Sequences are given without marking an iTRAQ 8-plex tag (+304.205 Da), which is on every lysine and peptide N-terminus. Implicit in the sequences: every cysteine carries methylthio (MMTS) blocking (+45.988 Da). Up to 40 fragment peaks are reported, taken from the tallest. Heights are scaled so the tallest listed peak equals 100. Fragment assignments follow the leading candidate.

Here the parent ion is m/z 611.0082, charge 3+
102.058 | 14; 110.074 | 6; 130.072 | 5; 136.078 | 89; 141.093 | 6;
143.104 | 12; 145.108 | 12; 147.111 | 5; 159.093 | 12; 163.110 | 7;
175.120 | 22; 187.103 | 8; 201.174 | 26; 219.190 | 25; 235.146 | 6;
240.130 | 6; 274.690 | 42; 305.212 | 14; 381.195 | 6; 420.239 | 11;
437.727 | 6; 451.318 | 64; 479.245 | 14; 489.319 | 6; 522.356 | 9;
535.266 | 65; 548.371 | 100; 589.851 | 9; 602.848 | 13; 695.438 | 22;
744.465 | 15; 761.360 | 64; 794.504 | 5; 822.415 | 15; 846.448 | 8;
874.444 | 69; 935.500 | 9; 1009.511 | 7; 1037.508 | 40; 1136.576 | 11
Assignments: 451.318 y(1), 548.371 y(2), 274.690 y(2)^2, 695.438 y(3), 794.504 y(4), 420.239 b(1), 535.266 b(2), 761.360 b(4), 874.444 b(5), 1037.508 b(6), 1136.576 b(7), 846.448 a(5), 1009.511 a(6), 305.212 whole tag
Best candidate: DDPELYVFPK
ID confidence: very strong
Modifications: only the fixed ones
Elemental formula: C72[13C]14H131N17[15N]2O24
Monoisotopic mass: 1830.0025 Da
Error: +0.2 ppm
Intensity explained: 59%
Cleavages seen: 8 of 9
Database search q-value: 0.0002

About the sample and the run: Species in the dataset: Lupinus albus and Lupinus mutabilis. Sample conditions: material: embryonic axes; time: 96 h in vitro culture; medium: Heller medium. The protease here was trypsin. The mass spectrometer used for acquisition was Q Exactive.